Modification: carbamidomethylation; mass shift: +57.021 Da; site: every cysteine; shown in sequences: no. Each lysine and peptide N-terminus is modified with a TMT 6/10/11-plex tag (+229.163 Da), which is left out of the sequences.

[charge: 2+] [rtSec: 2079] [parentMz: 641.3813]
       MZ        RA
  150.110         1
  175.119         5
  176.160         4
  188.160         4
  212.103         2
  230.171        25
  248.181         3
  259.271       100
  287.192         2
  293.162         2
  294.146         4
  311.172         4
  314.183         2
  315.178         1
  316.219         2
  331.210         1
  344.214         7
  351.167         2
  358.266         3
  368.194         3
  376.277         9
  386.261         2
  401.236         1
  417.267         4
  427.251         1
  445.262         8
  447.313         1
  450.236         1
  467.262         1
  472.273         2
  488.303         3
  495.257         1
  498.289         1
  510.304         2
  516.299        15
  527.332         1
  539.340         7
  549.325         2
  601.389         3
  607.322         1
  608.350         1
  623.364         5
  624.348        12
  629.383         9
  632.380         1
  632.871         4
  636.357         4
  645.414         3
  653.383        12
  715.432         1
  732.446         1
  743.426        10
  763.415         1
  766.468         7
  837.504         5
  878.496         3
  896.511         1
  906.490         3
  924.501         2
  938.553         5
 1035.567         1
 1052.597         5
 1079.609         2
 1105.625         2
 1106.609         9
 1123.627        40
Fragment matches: 376.277 y1; 539.340 y2; 653.383 y3; 766.468 y4; 837.504 y5; 938.553 y6; 344.214 b1; 445.262 b2; 516.299 b3; 629.383 b4; 743.426 b5; 906.490 b6; 358.266 y1-H2O; 636.357 y3-NH3; 427.251 b2-H2O; 498.289 b3-H2O; 316.219 a1; 417.267 a2; 488.303 a3; 601.389 a4; 715.432 a5; 878.496 a6; 632.380 p-H2O++; 632.871 p-NH3++; 230.171 tag ion
Candidates:
1. NTAINYK - 0.99
Modified residues: only the fixed ones | Elemental formula: C52[13C]8H98N12[15N]2O16 | Backbone bonds with an ion: 6 of 6 | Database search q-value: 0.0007 | Source protein: Large ribosomal subunit assembly factor BipA (bipA, O07631) | Protein's organism: Bacillus subtilis | Neutral mass: 1280.748 Da | Order taken from the database: none

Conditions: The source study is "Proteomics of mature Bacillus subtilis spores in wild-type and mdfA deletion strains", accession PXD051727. Organism(s): Bacillus subtilis PY79. The proteins underwent trypsin digestion. Instrument of acquisition: Orbitrap Fusion.